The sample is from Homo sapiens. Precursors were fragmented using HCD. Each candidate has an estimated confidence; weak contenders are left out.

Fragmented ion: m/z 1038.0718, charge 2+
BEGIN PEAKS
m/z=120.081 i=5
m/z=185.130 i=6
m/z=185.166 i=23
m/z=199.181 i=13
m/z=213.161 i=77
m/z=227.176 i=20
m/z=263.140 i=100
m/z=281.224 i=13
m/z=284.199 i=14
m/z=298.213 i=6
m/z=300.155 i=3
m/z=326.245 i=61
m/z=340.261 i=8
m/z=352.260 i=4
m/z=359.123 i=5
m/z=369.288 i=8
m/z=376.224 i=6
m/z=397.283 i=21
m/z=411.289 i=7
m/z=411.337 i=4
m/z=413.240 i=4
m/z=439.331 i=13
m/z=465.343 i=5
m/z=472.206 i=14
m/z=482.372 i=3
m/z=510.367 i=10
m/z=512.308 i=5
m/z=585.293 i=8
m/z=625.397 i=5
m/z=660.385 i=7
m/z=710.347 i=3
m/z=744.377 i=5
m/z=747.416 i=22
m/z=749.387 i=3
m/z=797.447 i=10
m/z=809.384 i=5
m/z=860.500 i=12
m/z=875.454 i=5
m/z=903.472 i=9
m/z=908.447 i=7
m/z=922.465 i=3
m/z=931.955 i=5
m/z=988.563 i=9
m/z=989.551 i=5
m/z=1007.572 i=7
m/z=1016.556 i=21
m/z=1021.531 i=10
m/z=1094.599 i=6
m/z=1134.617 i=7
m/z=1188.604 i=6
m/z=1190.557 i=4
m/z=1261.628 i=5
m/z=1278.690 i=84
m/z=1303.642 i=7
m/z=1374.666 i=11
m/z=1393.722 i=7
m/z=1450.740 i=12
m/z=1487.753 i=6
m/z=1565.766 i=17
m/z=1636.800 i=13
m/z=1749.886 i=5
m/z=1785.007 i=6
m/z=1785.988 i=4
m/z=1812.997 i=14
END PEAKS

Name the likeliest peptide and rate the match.
#1 VLILADGDPSSFLSRQLPF	0.99

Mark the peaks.
120.081 -> imm F | 185.130 -> internal LA | 185.166 -> a2+ | 199.181 -> internal LI-CO | 213.161 -> b2+ | 227.176 -> internal LI | 263.140 -> y2+ | 298.213 -> internal ILA | 300.155 -> internal LAD | 326.245 -> b3+ | 340.261 -> internal LIL | 359.123 -> internal ADGD | 376.224 -> y3+ | 411.337 -> a4+ | 413.240 -> internal ILAD | 439.331 -> b4+ | 482.372 -> a5+ | 510.367 -> b5+ | 625.397 -> b6+ | 660.385 -> y5+ | 747.416 -> y6+ | 797.447 -> b8+ | 860.500 -> y7+ | 875.454 -> y16++ | 989.551 -> y8-H2O+ | 1007.572 -> y8+ | 1094.599 -> y9+ | 1278.690 -> y11+ | 1393.722 -> y12+ | 1450.740 -> y13+ | 1565.766 -> y14+ | 1636.800 -> y15+ | 1749.886 -> y16+ | 1785.007 -> a17+ | 1812.997 -> b17+

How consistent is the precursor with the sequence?
Using the theoretical m/z of 1038.0622, one obtains an error of +9.2 ppm.

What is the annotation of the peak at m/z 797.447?
Identity of m/z 797.447: b8+ - the first 8 residues (VLILADGD), charge 1+.